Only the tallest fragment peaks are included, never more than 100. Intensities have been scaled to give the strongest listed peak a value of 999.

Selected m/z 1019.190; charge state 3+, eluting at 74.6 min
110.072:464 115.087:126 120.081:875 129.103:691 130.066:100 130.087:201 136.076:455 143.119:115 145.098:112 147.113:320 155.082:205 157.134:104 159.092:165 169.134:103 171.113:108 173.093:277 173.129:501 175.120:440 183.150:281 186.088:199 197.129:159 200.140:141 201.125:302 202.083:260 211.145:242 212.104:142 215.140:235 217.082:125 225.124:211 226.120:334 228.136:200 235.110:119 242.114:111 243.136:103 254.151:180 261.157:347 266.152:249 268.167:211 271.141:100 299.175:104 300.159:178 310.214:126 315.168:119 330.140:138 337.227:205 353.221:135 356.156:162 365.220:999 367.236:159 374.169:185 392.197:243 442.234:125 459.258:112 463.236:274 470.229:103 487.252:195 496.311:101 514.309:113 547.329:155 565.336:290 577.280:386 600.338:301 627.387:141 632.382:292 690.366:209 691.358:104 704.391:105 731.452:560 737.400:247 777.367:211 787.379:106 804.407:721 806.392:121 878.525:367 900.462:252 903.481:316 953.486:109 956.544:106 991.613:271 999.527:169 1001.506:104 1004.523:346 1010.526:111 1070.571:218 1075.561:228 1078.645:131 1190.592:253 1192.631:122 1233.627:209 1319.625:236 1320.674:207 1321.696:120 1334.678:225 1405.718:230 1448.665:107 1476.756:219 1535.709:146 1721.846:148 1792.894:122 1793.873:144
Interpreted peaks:
365.220,internal-VPPA
120.081,immonium F
804.407,y7
129.103,y1-H2O
173.129,a2
577.280,y5
261.157,y2
1004.523,y9
147.113,y1
903.481,y8
201.125,b2
565.336,b6
463.236,y4
202.083,internal-SGG
1190.592,y11
266.152,internal-PPA
392.197,y3
1319.625,y12
1075.561,y10
268.167,internal-PAV
690.366,y6
130.087,y1-NH3
254.151,internal-VPG
367.236,internal-VPGI
547.329,b6-H2O
1535.709,y14
627.387,internal-PGIVFL
330.140,internal-SGGQ
1078.645,b11
315.168,internal-TVN
514.309,internal-PGIVF
1448.665,y13
787.379,y7-NH3
299.175,internal-LNA
Candidates:
#1 TVPPAVPGIVFLSGGQSEEDATVNLNAMNK [fairly high, 90%]
Intensity explained: 45%
Bond coverage: 17 of 29
Precursor neutral mass: 3054.548 Da
Residues the ladder does not order: T1-V2, P3-V6, P7-F11, L12-Q16

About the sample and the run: Proteolytic enzyme: trypsin. Fragmentation by HCD.